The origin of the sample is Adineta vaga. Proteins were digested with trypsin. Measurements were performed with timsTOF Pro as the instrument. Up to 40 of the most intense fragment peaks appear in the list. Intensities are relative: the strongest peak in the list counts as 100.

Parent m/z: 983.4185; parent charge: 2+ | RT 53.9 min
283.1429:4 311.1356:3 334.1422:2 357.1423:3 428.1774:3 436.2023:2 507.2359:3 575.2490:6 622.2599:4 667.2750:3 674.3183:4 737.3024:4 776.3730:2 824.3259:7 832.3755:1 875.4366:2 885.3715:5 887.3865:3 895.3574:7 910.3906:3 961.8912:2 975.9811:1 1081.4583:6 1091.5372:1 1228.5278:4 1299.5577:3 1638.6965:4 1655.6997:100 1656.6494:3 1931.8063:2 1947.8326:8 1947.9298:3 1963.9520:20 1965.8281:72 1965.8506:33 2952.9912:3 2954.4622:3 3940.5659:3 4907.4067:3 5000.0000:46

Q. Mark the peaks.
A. 436.2023 -> y3+ +TC(cam)R, 507.2359 -> y4+ +A, 622.2599 -> y5+ +D, 737.3024 -> y6+ +D, 824.3259 -> y7+ +S, 895.3574 -> y8+ +A, 1081.4583 -> y10+ +VS, 1228.5278 -> y11+ +F, 1299.5577 -> y12+ +A, 1655.6997 -> y16+, 311.1356 -> b2+ +FY, 667.2750 -> b6+, 885.3715 -> b8+ +AF, 1638.6965 -> y16-NH3+, 283.1429 -> a2+, 1965.8281 -> precursor+, 334.1422 -> int(DAF), 357.1423 -> int(PSGD), 428.1774 -> int(PSGDA), 575.2490 -> int(PSGDAF)

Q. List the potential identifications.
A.
  FYPSGDAFVSASDDATC(cam)R	near certain, 99%

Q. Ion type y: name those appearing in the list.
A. y3, y4, y5, y6, y7, y8, y10, y11, y12 and y16.

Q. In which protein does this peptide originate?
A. Uncharacterized protein (EDS130_LOCUS2569, A0A814BKP2, Adineta ricciae), residues 246 to 263; it is shared, with other genes numbering 6.